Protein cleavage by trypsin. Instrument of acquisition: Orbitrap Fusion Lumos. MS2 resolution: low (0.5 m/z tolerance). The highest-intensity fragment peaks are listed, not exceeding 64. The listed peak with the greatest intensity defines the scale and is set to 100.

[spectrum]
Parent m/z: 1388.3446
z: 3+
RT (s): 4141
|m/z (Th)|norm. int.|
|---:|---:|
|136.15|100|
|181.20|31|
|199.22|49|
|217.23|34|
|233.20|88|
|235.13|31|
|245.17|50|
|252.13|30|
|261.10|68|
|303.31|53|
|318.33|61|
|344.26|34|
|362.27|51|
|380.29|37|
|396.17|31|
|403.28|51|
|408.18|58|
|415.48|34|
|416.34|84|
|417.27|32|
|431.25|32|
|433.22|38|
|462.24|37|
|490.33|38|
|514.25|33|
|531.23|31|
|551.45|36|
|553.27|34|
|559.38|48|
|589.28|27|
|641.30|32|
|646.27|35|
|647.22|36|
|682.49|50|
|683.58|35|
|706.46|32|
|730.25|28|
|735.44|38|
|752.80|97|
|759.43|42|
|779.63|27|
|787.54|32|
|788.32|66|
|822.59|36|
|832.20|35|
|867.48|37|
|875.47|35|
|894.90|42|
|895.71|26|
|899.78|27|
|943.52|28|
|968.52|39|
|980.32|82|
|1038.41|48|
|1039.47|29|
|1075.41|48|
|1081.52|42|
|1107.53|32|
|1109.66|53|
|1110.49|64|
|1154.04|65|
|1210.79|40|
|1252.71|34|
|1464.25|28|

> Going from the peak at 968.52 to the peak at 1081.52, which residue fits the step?
Here the gap is 113.00, a match for leucine or isoleucine (L/I) with its residue mass of 113.08.

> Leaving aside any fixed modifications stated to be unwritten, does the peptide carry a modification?
No, none.

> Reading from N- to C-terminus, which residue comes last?
Lysine, K.

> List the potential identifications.
YPTAGSSSASEAQPFYVNSPYGITLAHNGNLTNAHELRK (0.99)

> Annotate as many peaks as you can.
m/z 136.15: immonium Y
m/z 233.20: a2
m/z 261.10: b2
m/z 303.31: y2
m/z 362.27: b3
m/z 416.34: y3
m/z 417.27: y3 13C
m/z 433.22: b4
m/z 490.33: b5
m/z 682.49: y5
m/z 822.59: b9
m/z 867.48: y7
m/z 968.52: y8
m/z 1038.41: b11
m/z 1039.47: b11 13C
m/z 1081.52: y9
m/z 1109.66: b12
m/z 1110.49: y20 2+
m/z 1154.04: y21 2+
m/z 1210.79: y22 2+
m/z 1252.71: y11